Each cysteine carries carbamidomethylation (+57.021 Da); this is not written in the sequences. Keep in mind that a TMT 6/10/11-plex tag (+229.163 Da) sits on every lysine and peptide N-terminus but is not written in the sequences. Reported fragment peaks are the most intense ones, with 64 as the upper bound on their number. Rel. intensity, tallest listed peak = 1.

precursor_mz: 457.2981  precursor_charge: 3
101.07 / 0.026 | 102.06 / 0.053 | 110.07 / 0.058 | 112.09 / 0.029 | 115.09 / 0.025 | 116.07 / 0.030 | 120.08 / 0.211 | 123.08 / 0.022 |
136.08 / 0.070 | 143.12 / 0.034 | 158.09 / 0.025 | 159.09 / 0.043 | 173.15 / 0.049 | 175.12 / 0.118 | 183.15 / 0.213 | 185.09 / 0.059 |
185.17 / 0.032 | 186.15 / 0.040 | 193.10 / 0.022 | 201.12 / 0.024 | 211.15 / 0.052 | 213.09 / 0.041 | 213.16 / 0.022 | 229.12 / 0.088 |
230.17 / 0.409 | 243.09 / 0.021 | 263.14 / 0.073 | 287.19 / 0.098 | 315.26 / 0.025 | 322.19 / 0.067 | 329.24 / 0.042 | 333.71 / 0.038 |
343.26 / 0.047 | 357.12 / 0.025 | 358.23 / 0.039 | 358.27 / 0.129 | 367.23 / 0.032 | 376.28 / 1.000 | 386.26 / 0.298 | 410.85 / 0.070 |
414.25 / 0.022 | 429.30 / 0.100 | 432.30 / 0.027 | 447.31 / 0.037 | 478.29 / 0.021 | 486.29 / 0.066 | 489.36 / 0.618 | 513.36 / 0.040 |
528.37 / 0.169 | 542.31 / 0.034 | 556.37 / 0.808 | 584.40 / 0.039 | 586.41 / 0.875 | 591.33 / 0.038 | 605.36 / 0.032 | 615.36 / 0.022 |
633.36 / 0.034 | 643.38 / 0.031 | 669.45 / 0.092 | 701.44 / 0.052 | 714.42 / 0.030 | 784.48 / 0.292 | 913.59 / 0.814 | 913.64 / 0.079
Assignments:
  183.15 PL-CO internal
  185.09 DP-CO internal
  185.17 VL-CO internal
  201.12 LD-CO internal
  211.15 PL internal
  213.09 DP internal
  213.16 VL internal
  229.12 LD internal
  230.17 cleaved tag
  287.19 b1+
  358.27 a2+
  376.28 y1+
  386.26 b2+
  429.30 a3+
  489.36 y2+
  528.37 a4+
  556.37 b4+
  586.41 y3+
  669.45 b5+
  701.44 y4+
  784.48 b6+
  913.59 y6+
Best candidate: GVAVLDPLK
Probability correct: 0.99
Competing matches: none in contention
PTMs: only the fixed ones | Molecular formula: C58[13C]8H114N12[15N]2O16 | Monoisotopic mass: 1368.8746 Da | Mass error: -1.6 ppm | Matched intensity: 77% | Bonds covered: 8 of 8 | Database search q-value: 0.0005 | Protein: Glutamine--tRNA ligase (glnS, Q0K808) | Protein positions: 374-382 | Precursor neutral mass: 1368.872 Da | Order taken from the database: none

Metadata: The sample was taken from Cupriavidus necator H16. Conditions of this sample: strain: H16; material: cells. Digested with trypsin. What were the spectra measured on? Q Exactive. Where isotope peaks gave a fragment's charge, it was converted to its singly charged m/z.